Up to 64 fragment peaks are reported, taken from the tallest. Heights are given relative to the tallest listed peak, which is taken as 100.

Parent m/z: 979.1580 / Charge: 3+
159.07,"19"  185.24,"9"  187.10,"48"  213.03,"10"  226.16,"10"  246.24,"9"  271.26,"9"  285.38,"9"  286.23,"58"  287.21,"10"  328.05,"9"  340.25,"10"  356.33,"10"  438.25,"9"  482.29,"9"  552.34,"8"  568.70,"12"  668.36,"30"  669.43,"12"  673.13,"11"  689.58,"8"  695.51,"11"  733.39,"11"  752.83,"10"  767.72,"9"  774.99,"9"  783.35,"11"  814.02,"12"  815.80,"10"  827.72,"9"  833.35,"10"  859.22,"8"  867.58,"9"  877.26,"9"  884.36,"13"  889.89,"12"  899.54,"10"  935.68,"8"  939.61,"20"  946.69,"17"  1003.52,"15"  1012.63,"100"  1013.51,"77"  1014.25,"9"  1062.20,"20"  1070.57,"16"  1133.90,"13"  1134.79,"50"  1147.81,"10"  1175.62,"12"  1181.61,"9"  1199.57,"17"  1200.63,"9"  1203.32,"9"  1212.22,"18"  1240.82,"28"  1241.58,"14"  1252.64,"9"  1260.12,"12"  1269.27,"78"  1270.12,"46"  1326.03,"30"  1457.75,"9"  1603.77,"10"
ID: SVVLGGGVGSVPGHEFGSIEWTDGEHVVK, probability 99%
Mods: none
Precursor error: +0.3 ppm
Residues the ladder does not order: S1-V2, G7-S10, P12-G13, H14-E15, F16-I19, G24-E25, H26-V27, V28-K29
Assigned peaks: {"159.07": "immonium W", "187.10": "b2", "246.24": "y2", "286.23": "b3", "438.25": "b5-H2O", "482.29": "y4", "552.34": "b7-H2O", "668.36": "y6", "783.35": "y7", "827.72": "y24^3", "884.36": "y8", "935.68": "y16^2", "1003.52": "y18-H2O^2", "1012.63": "y18^2", "1062.20": "y19^2", "1070.57": "y9", "1134.79": "b23^2", "1181.61": "y10-H2O", "1199.57": "y10", "1200.63": "y10 isotope", "1212.22": "y23^2", "1240.82": "y24^2", "1260.12": "y25-H2O^2", "1269.27": "y25^2", "1326.03": "y26^2", "1603.77": "y14"}

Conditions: Species of origin: Arabidopsis thaliana. The sample: treatment: CLE45 peptide; material: cotyledons (VISUAL assay); dose: 100 nM; time: 30 min treatment; extract: anti-GFP immunoprecipitate, MAKR5 gel band 60-100 kDa. The sample was digested using trypsin. Acquisition was done on Orbitrap Fusion. Fragments were measured at unit resolution, so match them within 0.5 m/z.